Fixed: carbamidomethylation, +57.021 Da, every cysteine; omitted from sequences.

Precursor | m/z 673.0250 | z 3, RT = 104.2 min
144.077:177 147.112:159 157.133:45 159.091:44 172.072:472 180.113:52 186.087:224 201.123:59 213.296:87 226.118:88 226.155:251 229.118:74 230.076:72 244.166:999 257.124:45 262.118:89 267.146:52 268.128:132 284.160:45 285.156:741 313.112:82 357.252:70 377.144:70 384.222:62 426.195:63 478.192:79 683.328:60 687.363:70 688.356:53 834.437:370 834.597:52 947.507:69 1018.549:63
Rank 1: NGLVETSLGQAIFNDTLPK
Estimated confidence: high
Mods: none; Elemental formula: C89H145N23O30; Intensity explained: 88%; Bond coverage: 10 of 18; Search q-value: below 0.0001; Measured neutral mass: 2016.053 Da; Order not shown by the fragments: N1-G2, E5-Q10, N14-T16
Peak assignments:
144.077	a2
147.112	y1
172.072	b2
186.087	internal GQ
201.123	internal SL
226.155	y2-H2O
229.118	internal VE
230.076	internal ND
244.166	y2
257.124	internal GQA
262.118	internal FN
267.146	b3-H2O
268.128	b3-NH3
285.156	b3
357.252	y3
377.144	internal FND
384.222	b4
478.192	internal FNDT
683.328	b7-H2O
687.363	y6
834.437	y7
947.507	y8
1018.549	y9

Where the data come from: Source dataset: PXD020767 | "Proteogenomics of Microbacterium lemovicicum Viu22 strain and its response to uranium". Species sampled: Microbacterium sp. LEw-1055. Enzyme: trypsin. The instrument used was Q Exactive HF.